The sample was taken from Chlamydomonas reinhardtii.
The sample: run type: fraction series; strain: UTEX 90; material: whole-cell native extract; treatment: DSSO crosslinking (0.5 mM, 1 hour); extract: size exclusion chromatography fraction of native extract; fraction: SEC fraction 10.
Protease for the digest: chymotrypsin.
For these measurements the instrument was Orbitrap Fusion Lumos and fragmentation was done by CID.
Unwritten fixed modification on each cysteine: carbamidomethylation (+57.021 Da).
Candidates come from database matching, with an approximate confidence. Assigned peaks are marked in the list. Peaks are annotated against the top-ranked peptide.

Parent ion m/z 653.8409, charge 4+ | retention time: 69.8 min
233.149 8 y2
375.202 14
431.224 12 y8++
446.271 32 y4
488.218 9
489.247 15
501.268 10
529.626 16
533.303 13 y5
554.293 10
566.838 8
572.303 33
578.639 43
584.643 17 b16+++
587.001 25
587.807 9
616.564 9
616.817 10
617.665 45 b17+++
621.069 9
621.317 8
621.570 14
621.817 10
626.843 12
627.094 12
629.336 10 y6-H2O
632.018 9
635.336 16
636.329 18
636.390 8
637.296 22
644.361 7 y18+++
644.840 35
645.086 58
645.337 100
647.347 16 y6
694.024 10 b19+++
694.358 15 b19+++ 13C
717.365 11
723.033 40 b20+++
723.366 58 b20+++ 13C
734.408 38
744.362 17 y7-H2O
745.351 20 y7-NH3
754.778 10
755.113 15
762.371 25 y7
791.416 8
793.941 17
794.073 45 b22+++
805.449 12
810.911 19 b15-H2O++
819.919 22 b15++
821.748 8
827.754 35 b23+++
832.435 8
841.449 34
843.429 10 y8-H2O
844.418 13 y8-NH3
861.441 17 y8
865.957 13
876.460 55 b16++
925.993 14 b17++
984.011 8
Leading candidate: FSDKGM[Oxidation]RLPVFVSGTIVDNSGRTL (probable)
Chemical formula: C114H186N32O36S
Bonds covered: 9 of 23
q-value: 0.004
From protein: methionine synthase (CHLRE_06g250902v5, A0A2K3DLZ7)
Species: Chlamydomonas reinhardtii